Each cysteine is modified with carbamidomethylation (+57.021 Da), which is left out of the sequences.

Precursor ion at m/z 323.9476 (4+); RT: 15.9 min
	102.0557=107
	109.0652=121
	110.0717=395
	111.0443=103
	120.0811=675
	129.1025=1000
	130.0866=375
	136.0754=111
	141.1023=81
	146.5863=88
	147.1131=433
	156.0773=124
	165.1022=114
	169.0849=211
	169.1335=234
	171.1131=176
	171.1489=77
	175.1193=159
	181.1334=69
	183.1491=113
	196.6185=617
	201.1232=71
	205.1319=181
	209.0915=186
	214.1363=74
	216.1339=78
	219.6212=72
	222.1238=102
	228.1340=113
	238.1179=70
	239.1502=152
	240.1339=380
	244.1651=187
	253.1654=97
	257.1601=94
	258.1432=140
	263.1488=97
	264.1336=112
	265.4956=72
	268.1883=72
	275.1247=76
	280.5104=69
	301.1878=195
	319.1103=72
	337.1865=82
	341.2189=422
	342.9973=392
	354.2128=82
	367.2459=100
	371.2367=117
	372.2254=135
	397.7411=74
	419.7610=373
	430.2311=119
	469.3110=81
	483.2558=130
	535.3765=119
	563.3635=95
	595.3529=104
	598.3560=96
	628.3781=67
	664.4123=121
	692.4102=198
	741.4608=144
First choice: KQPTPLRPVEK
Assignment confidence: 0.99
Could also be: none close
PTMs: none
Calculated monoisotopic mass: 1291.7612 Da
Intensity explained: 43%
Bonds covered: 6 of 10
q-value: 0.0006
Observed mass: 1291.761 Da
Order taken from the database: K1-Q2, R7-E10
Interpreted peaks:
- y_1, 147.1131
- y_5, 628.3781
- y_6, 741.4608
- y_6(2+), 371.2367
- y_7(2+), 419.7610
- b_2, 257.1601
- b_3, 354.2128
- b_4(2+), 228.1340
- y_1-H2O, 129.1025
- y_1-NH3, 130.0866
- y_2-H2O, 258.1432
- b_2-H2O, 239.1502
- b_2-NH3, 240.1339
- b_2-H2O(2+), 120.0811
- b_3-NH3, 337.1865
- b_4-NH3(2+), 219.6212
- PLR internal, 367.2459
- PLRPV internal, 563.3635
- PLRPVE internal, 692.4102
- immonium E, 102.0557

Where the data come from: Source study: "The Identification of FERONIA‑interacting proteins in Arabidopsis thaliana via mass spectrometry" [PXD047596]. The sample was taken from Arabidopsis thaliana. Peptides were produced with trypsin as the protease. The spectra come from Q Exactive HF-X, and fragmentation was by HCD.